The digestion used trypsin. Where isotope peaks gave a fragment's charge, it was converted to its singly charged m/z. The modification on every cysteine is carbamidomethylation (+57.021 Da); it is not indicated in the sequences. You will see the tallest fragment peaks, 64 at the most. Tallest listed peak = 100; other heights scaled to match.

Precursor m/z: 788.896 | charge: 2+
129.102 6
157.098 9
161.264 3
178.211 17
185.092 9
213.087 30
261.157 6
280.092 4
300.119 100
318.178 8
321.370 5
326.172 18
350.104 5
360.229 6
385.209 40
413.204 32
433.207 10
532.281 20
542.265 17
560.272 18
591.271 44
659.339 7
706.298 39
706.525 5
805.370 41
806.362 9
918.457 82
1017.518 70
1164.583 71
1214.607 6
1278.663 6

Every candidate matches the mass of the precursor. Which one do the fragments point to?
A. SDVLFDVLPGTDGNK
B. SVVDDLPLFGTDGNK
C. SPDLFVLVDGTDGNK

C fits best.

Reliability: 0.99
Ion assignments: {"129.102": "y1-H2O", "157.098": "a2", "185.092": "b2", "213.087": "internal PD", "261.157": "y2", "300.119": "b3", "318.178": "y3", "326.172": "internal PDL", "360.229": "internal LFV", "385.209": "a4", "413.204": "b4", "433.207": "y4", "542.265": "b5-H2O", "560.272": "b5", "591.271": "y6", "659.339": "b6", "706.298": "y7", "805.370": "y8", "918.457": "y9", "1017.518": "y10", "1164.583": "y11"}